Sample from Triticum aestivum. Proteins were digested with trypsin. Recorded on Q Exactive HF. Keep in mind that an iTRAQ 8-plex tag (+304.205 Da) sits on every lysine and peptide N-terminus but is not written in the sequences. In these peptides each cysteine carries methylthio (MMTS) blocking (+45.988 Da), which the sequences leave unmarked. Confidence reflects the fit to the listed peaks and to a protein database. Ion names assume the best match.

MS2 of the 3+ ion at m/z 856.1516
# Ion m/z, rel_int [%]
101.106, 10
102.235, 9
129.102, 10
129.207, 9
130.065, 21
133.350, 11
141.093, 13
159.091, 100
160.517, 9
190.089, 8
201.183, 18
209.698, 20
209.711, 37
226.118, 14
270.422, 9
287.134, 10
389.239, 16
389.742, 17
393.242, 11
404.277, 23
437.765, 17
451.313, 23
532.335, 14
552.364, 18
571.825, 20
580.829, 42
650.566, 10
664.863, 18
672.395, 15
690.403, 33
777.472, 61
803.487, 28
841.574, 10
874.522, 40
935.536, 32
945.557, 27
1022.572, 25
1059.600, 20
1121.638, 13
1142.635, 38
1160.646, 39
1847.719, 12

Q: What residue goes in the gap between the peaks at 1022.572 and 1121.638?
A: Difference 99.066, in line with valine (V) (residue mass 99.068).

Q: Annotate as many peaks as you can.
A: 451.31 [y1 +K], 552.36 [y2 +T], 777.47 [y4 +PQ], 389.24 [y4 2+], 935.54 [y6 +GT], 1022.57 [y7 +S], 1121.64 [y8 +V], 404.28 [b1 +V], 532.34 [b2 +Q], 690.40 [b4 +AS], 803.49 [b5 +I], 874.52 [b6 +A], 945.56 [b7 +A], 1059.60 [b8 +N], 1160.65 [b9 +T], 672.40 [b4-H2O], 1142.64 [b9-H2O], 226.12 [int. PQ], 287.13 [int. QAS], 159.09 [immonium W]

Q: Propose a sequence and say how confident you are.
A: VQASIAANTWVVSGTPQTK
Confidence: 99%